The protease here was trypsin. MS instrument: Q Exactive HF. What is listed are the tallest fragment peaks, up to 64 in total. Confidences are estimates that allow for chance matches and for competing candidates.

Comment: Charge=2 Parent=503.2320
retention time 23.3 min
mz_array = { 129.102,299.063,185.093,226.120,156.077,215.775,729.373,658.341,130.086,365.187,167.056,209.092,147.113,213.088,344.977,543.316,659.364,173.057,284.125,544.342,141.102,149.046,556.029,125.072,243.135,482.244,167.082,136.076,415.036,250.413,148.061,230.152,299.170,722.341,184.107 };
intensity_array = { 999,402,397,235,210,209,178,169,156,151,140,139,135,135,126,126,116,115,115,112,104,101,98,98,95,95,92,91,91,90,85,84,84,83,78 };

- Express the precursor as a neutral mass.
  First m/z − 1.00728, then × 2: 1004.449 Da.

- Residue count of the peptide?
  9 residues in total.

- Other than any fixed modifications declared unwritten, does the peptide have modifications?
  Yes, this peptide has oxidation on M8.

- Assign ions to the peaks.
  y1-H2O at 129.102, a2 at 185.093, y6-CH4SO at 658.341, y1-NH3 at 130.086, y3 at 365.187, y1 at 147.113, b2 at 213.088, y5-CH4SO at 543.316, b3 at 284.125, y2-CH4SO at 230.152, y6 at 722.341

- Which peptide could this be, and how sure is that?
  DPADIEAM(ox)K (99%)

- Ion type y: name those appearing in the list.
  y1, y3 and y6.

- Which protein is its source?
  Laccase-1 (CNMCM8927_005442, A0AAN6BQD7, Aspergillus lentulus), residues 153 to 161 (other genes whose proteins hold it: 1).